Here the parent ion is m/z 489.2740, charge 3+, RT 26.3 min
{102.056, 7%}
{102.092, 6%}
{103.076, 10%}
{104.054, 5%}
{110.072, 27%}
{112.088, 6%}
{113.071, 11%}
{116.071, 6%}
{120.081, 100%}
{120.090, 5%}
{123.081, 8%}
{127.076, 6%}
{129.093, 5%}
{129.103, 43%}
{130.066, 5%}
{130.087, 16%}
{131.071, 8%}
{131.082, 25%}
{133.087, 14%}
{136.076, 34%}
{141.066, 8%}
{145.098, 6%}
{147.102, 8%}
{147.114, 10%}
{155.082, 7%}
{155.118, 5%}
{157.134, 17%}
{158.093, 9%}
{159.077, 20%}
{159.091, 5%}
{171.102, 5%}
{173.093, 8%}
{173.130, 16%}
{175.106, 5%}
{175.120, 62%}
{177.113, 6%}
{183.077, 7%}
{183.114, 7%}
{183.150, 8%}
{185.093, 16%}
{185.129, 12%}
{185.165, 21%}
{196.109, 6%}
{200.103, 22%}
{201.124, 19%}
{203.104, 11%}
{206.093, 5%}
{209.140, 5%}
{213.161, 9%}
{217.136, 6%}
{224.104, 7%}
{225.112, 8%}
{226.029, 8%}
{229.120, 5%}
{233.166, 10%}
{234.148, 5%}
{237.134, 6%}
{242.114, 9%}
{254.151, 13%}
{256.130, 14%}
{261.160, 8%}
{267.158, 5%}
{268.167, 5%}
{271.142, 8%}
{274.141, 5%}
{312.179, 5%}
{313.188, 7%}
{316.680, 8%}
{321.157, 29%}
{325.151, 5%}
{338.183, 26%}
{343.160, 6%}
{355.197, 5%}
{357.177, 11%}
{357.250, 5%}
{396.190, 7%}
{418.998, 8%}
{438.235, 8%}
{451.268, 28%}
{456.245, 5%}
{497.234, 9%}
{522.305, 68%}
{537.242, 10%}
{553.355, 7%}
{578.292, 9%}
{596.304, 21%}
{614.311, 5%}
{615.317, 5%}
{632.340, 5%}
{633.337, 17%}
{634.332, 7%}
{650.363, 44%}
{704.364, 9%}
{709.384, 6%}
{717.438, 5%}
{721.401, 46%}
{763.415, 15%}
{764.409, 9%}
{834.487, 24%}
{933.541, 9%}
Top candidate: GTTTATVLAQAIYR (very strong, 99%)
Formula: C64H108N18O21; Calculated mass: 1464.7936 Da; Error: +4.4 ppm; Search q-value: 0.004; Taxon: Nitrospira moscoviensis; Observed mass: 1464.800 Da
Peaks accounted for: 112.088 (R-NH3 immonium), 131.082 (a2), 136.076 (Y immonium), 141.066 (b2-H2O), 158.093 (y1-NH3), 159.077 (b2), 175.120 (y1), 242.114 (b3-H2O), 256.130 (int TTA-H2O), 271.142 (int AQA), 274.141 (int TTA), 313.188 (int LAQ), 321.157 (y2-NH3), 338.183 (y2), 343.160 (b4-H2O), 451.268 (y3), 522.305 (y4), 614.311 (b7-H2O), 633.337 (y5-NH3), 650.363 (y5), 721.401 (y6), 834.487 (y7)

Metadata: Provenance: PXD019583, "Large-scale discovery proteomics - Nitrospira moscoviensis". Material from Nitrospira moscoviensis was analysed. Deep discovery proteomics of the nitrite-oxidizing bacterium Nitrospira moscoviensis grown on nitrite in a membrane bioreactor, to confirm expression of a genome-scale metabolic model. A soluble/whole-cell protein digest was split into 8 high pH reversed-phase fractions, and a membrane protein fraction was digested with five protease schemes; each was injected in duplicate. Sample conditions: strain: M-1; genome: NZ_CP011801.1; material: cells; medium: NOB mineral salts medium with nitrite; setting: membrane bioreactor, steady state; extract: membrane protein fraction (DDM solubilised). The protease here was trypsin. The spectra were recorded on Q Exactive.